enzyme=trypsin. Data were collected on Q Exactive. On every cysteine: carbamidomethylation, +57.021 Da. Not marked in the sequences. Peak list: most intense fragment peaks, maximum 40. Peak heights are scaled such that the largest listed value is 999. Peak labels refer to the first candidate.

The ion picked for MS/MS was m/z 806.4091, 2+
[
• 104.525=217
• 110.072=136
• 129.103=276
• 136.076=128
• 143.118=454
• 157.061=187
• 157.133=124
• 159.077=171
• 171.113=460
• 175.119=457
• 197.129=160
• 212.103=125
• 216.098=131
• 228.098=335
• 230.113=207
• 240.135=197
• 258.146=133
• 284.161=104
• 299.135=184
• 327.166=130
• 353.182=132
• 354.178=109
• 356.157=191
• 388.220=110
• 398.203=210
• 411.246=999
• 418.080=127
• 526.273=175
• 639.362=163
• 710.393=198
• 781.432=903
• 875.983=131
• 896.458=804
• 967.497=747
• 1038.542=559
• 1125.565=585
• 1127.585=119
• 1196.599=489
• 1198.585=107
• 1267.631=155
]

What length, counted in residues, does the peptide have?
Residue count: 17.

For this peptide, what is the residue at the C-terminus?
R, that is, arginine.

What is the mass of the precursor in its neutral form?
In daltons, 1610.804, from (m/z − 1.00728) × 2.

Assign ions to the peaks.
immonium H (110.072); a2 (143.118); internal SA (159.077); b2 (171.113); y1 (175.119); internal SAA-H2O (212.103); internal SAA (230.113); b3-H2O (240.135); b3 (258.146); b4-H2O (327.166); b5-H2O (398.203); y3 (411.246); y4 (526.273); y5 (639.362); y6 (710.393); y7 (781.432); y8 (896.458); y9 (967.497); y10 (1038.542); y11 (1125.565); y12 (1196.599); y13 (1267.631)

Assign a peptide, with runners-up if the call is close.
GLSSAASAAN[+0.9840]AAIDHVR
Chance of being right: 99%
Other possibilities: none found

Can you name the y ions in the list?
y1, y3, y4, y5, y6, y7, y8, y9, y10, y11, y12 and y13.

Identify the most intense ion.
That peak, m/z 411.246, is y3: the last 3 residues (HVR), charge 1+.

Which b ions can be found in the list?
b2 and b3.

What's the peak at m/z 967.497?
You are looking at y9 at m/z 967.497, which corresponds to the last 9 residues (ANAAIDHVR), charge 1+.